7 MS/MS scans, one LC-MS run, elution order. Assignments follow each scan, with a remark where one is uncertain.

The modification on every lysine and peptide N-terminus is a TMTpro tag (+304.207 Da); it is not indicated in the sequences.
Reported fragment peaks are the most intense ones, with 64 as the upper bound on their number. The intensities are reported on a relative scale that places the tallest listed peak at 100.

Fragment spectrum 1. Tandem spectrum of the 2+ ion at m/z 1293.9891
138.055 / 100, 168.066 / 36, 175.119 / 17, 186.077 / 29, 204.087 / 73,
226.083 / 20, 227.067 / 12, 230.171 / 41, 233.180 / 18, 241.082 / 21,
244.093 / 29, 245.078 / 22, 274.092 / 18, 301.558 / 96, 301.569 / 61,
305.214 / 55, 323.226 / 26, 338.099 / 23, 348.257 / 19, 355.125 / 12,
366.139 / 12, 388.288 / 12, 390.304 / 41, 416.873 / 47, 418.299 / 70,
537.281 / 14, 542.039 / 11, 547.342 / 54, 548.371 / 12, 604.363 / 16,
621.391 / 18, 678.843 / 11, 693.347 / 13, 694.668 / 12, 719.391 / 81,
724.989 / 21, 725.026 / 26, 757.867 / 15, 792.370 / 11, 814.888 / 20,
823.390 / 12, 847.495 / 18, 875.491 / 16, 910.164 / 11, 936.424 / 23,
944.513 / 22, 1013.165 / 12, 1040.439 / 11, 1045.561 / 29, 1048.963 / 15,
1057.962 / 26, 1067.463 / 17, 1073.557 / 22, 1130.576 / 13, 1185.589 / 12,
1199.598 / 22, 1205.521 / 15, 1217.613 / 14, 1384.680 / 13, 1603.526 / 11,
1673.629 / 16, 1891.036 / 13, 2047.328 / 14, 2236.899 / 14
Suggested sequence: LEGDRS[Phospho]EGS[Phospho]GQENENEDEE 90%
Precursor neutral mass: 2585.964 Da
Identified fragments: 305.214 [intact tag]; 390.304 [a1]; 418.299 [b1]; 547.342 [b2]; 604.363 [b3]; 719.391 [b4]; 847.495 [a5]; 875.491 [b5]; 944.513 [b6-H3PO4]; 1073.557 [b7-H3PO4]; 1130.576 [b8-H3PO4]

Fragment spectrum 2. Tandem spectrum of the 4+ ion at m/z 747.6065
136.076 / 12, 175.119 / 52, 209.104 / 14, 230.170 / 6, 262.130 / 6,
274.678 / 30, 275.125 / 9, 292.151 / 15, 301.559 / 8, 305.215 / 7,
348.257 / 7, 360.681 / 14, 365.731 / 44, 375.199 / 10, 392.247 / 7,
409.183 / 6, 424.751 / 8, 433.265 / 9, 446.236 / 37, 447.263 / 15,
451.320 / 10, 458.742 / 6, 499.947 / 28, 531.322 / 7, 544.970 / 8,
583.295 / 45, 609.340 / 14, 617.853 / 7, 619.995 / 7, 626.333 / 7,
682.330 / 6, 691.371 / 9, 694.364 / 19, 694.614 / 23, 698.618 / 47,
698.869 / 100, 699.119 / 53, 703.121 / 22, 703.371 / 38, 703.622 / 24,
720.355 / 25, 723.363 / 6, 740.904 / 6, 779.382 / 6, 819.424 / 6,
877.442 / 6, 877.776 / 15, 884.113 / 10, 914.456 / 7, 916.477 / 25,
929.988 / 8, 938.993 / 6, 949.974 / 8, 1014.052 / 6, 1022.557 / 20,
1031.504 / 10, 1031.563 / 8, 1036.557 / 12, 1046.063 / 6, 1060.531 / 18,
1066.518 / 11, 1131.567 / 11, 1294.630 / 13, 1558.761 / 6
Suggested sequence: SRLS[Phospho]YAGGRPPS[Phospho]YAGSPVHHAAER 99%
Precursor neutral mass: 2986.397 Da
Identified fragments: 136.076 [imm Y]; 175.119 [y1]; 209.104 [internal HA]; 274.678 [b2++]; 275.125 [internal HH]; 292.151 [y5++]; 305.215 [intact tag]; 360.681 [y6++]; 365.731 [b4-H3PO4++]; 375.199 [y3]; 392.247 [b1]; 409.183 [internal HAAE]; 446.236 [y4]; 447.263 [b5-H3PO4++]; 458.742 [y8++]; 531.322 [b2-NH3]; 583.295 [y5]; 617.853 [b9-H3PO4++]; 682.330 [y13-H3PO4++]; 720.355 [y6]; 779.382 [y15-H3PO4++]; 819.424 [y7]; 914.456 [y18-H3PO4++]; 916.477 [y8]; 949.974 [y19-H3PO4++]; 1031.504 [y20-H3PO4++]; 1060.531 [y10]; 1131.567 [y11]; 1294.630 [y12]

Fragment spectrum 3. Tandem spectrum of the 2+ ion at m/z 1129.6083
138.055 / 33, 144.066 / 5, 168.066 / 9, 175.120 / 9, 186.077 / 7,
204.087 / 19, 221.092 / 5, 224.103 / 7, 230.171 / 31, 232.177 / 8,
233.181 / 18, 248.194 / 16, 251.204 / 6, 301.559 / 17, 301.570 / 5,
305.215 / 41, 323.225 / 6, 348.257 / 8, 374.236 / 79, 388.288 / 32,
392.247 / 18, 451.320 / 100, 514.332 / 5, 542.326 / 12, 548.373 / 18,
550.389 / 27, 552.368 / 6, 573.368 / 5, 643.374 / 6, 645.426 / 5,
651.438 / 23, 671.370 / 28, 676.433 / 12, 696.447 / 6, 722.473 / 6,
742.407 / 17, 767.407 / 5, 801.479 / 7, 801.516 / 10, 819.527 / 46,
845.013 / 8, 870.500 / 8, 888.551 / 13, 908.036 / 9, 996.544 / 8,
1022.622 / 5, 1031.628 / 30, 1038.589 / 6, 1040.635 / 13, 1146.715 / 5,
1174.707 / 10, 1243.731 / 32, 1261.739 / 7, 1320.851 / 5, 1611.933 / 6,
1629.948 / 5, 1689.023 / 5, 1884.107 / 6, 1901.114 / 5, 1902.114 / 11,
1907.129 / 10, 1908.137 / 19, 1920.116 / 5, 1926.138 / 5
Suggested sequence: S[Phospho]PAEAKS[Phospho]PATVK 99%
Precursor neutral mass: 2257.202 Da
Identified fragments: 305.215 [intact tag]; 451.320 [y1]; 542.326 [b3-H3PO4]; 550.389 [y2]; 651.438 [y3]; 671.370 [b4-H3PO4]; 696.447 [y8-H3PO4++]; 722.473 [y4]; 742.407 [b5-H3PO4]; 801.479 [internal PAEAK]; 801.516 [y5-H2O]; 819.527 [y5]; 845.013 [y11-H3PO4++]; 888.551 [y6-H3PO4]; 1174.707 [b6-H3PO4]; 1320.851 [y7-H3PO4]; 1689.023 [y11-H3PO4]

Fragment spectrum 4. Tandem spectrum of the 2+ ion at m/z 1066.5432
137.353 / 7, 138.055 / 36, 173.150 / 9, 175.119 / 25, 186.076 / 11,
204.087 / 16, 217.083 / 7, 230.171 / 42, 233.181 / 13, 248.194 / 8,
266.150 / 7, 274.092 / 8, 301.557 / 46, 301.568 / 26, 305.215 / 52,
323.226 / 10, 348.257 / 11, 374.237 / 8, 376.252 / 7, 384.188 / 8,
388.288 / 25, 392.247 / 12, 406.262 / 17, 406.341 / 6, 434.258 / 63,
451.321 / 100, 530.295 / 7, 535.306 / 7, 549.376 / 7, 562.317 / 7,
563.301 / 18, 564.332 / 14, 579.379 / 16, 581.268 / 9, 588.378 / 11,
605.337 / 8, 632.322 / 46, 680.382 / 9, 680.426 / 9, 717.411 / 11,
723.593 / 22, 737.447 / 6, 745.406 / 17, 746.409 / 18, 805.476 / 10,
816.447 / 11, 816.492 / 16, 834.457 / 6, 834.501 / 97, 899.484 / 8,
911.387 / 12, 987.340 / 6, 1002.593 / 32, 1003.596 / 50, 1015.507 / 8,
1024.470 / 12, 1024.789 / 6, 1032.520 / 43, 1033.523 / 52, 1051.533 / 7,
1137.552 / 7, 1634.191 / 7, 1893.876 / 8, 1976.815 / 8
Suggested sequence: EES[Phospho]LATDPAPGTQK 55% / EESLAT[Phospho]DPAPGTQK 45%
Positional isomers that this scan does not fully resolve.
Precursor neutral mass: 2131.072 Da
Identified fragments for the first candidate: 217.083 [internal TD]; 266.150 [internal PAP]; 305.215 [intact tag]; 384.188 [internal PGTQ]; 406.262 [a1]; 434.258 [b1]; 451.321 [y1]; 535.306 [a2]; 563.301 [b2]; 579.379 [y2]; 632.322 [b3-H3PO4]; 680.426 [y3]; 737.447 [y4]; 745.406 [b4-H3PO4]; 816.447 [b5-H3PO4]; 816.492 [y5-H2O]; 834.501 [y5]; 1002.593 [y7]; 1032.520 [b7-H3PO4]; 1033.523 [b7-H3PO4 isotope]

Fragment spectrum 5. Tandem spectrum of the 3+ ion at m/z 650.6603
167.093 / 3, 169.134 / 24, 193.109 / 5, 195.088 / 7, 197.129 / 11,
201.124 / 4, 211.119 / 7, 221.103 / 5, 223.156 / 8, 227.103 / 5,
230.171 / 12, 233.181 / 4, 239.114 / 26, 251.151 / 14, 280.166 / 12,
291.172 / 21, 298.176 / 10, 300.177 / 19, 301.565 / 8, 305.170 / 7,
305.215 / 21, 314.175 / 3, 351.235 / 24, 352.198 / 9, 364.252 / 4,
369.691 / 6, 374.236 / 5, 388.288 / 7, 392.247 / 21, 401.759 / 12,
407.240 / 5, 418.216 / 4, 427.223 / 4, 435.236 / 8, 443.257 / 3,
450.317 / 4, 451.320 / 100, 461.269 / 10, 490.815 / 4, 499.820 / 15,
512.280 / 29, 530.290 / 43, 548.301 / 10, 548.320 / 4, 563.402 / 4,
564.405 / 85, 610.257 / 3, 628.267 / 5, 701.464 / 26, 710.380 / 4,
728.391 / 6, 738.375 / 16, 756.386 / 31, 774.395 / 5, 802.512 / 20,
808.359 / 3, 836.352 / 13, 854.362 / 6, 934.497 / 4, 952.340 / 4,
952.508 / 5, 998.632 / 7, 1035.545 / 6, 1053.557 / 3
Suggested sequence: SS[Phospho]S[Phospho]PEPVTHLK 95%
Precursor neutral mass: 1948.959 Da
Identified fragments: 169.134 [internal PV-CO]; 197.129 [internal PV]; 201.124 [internal VT]; 211.119 [internal TH-CO]; 221.103 [internal TH-H2O]; 223.156 [internal HL-CO]; 227.103 [internal PE]; 239.114 [internal TH]; 251.151 [internal HL]; 280.166 [internal PVT-H2O]; 298.176 [internal PVT]; 305.215 [intact tag]; 351.235 [y3++]; 352.198 [internal THL]; 364.252 [a1]; 392.247 [b1]; 401.759 [y4++]; 427.223 [internal EPVT]; 435.236 [internal PVTH]; 451.320 [y1]; 461.269 [b2-H3PO4]; 490.815 [y6-H2O++]; 499.820 [y6++]; 548.320 [internal PVTHL]; 564.405 [y2]; 628.267 [b3-H3PO4]; 701.464 [y3]; 802.512 [y4]; 854.362 [b5-H3PO4]; 952.340 [b5]; 998.632 [y6]

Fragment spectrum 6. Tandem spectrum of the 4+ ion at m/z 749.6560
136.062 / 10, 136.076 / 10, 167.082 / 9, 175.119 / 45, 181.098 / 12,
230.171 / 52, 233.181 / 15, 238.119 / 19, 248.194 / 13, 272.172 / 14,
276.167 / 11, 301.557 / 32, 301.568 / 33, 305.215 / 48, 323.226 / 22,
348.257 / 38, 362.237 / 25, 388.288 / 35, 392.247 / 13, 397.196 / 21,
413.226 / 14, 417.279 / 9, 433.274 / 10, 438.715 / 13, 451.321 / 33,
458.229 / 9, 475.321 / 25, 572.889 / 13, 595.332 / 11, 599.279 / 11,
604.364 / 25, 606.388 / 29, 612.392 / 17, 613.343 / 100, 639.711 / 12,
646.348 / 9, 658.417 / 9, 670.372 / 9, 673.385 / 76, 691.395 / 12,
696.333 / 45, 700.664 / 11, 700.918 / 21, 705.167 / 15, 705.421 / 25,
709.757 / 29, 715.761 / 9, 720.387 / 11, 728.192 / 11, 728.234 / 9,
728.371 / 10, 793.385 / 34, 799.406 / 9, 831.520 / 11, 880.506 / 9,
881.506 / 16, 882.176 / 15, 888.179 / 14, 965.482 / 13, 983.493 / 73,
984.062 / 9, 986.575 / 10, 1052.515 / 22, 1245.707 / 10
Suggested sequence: GLES[Phospho]PLKKS[Phospho]PSADSIHTR 95%
Precursor neutral mass: 2994.595 Da
Identified fragments: 175.119 [y1]; 276.167 [y2]; 305.215 [intact tag]; 362.237 [b1]; 413.226 [y3]; 475.321 [b2]; 595.332 [y5-H2O]; 604.364 [b3]; 613.343 [y5]; 658.417 [b7-H3PO4++]; 673.385 [b4-H3PO4]; 728.371 [y6]; 799.406 [y7]; 965.482 [y9-H2O]; 983.493 [y9]; 1052.515 [y10-H3PO4]

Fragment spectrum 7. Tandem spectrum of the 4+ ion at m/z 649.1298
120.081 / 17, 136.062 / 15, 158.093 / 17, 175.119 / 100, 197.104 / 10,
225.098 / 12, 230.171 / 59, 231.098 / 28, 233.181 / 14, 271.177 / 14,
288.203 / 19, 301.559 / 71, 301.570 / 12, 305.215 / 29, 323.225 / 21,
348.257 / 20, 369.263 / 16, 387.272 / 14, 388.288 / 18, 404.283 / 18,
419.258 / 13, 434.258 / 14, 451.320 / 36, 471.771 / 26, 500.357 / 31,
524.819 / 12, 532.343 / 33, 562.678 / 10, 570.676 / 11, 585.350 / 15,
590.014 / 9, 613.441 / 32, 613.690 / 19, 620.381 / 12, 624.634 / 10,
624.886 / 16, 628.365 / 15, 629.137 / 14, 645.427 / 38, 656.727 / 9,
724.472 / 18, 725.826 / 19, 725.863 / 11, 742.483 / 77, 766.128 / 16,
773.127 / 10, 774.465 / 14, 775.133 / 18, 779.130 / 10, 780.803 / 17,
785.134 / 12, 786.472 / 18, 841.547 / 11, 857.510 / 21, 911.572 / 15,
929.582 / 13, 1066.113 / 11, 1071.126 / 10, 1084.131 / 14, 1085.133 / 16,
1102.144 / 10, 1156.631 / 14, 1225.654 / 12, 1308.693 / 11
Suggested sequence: KKTS[Phospho]GNQDEILVIR 90% / KKT[Phospho]SGNQDEILVIR 10%
Positional isomers that this scan does not fully resolve.
Precursor neutral mass: 2592.490 Da
Identified fragments for the first candidate: 158.093 [y1-NH3]; 175.119 [y1]; 271.177 [y2-NH3]; 288.203 [y2]; 305.215 [intact tag]; 369.263 [b1++]; 387.272 [y3]; 500.357 [y4]; 613.441 [y5]; 624.634 [precursor-H3PO4++++]; 624.886 [precursor-H3PO4++++ isotope]; 724.472 [y6-H2O]; 742.483 [y6]; 857.510 [y7]; 1156.631 [y10]; 1225.654 [y11-H3PO4]

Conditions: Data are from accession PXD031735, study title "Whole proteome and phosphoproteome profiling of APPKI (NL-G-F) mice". Source organism: Mus musculus. Brains lysed, digested, labeled with 16 TMT tags and pooled; basic pH RP fractionation, 95% phosphopeptide enrichment and 5% whole proteome; nano-LC 2.5 h (proteome) or 4 h (phospho) gradient on Q Exactive HF. Conditions of this sample: material: brain. The proteins underwent trypsin digestion. MS2 spectra: HCD, acquired on Q Exactive HF.